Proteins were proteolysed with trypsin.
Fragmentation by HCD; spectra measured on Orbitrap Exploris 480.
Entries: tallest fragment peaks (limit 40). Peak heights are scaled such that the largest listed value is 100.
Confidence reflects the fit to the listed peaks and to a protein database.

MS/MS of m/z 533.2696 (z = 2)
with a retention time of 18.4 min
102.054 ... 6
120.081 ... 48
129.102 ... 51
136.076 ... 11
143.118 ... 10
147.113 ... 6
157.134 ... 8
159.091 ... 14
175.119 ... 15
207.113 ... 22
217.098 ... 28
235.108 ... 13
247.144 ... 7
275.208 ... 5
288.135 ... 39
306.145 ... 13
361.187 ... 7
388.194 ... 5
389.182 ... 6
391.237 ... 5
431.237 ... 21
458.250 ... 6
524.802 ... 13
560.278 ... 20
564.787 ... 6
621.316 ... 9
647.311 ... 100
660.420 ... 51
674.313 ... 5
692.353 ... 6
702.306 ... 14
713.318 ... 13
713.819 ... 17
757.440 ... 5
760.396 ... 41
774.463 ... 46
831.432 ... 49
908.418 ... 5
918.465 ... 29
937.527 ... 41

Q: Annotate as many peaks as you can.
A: y6 at 647.311, y8 at 831.432, Imm-F at 120.081, y7 at 760.396, b3-H2O at 288.135, y9 at 918.465, b2-H2O at 217.098, a2 at 207.113, y4 at 431.237, y5 at 560.278, y1 at 175.119, b2 at 235.108, b3 at 306.145, Imm-E at 102.054

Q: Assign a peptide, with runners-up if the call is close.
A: FSALSEAQGR
Confidence in the match: 99%
Other possibilities: none

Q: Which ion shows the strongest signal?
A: The peak at m/z 647.311 belongs to y6, i.e. the last 6 residues (SEAQGR), charge 1+.

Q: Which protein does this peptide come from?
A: beta-galactosidase (Amuc_0824, B2UQC2), residues 1240 to 1249.